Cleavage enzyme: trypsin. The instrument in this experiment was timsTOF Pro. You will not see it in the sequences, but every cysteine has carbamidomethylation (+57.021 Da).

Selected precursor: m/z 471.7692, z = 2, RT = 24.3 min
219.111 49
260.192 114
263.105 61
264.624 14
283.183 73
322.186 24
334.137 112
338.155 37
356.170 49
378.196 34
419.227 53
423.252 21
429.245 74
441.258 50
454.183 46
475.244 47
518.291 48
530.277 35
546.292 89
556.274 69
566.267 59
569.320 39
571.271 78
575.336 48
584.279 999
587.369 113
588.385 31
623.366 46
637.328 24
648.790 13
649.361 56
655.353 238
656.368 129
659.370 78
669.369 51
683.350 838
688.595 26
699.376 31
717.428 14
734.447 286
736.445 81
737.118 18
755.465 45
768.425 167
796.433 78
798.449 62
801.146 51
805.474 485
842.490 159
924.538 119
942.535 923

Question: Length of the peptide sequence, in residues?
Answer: A total of 8 residues.

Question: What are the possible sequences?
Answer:
#1 HAFDLVLK, probability 0.99

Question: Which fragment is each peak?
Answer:
mz,ion
584.28,b5
942.54,precursor
683.35,b6
805.47,y7
734.45,y6
655.35,a6
260.19,y2
587.37,y5
334.14,internal AFD
796.43,b7
566.27,b5-H2O
356.17,b3
219.11,internal AF
338.16,b3-H2O
717.43,y6-NH3

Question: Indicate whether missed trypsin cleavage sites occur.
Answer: Count: 0.

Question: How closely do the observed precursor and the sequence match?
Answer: Since the calculated m/z is 471.7740, the error works out to -10.2 ppm.

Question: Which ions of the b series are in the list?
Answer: b3, b5, b6 and b7.

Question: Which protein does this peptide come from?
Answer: Uncharacterized protein (PDIGIT_LOCUS10680, A0A9W4XXD6), residues 246 to 253.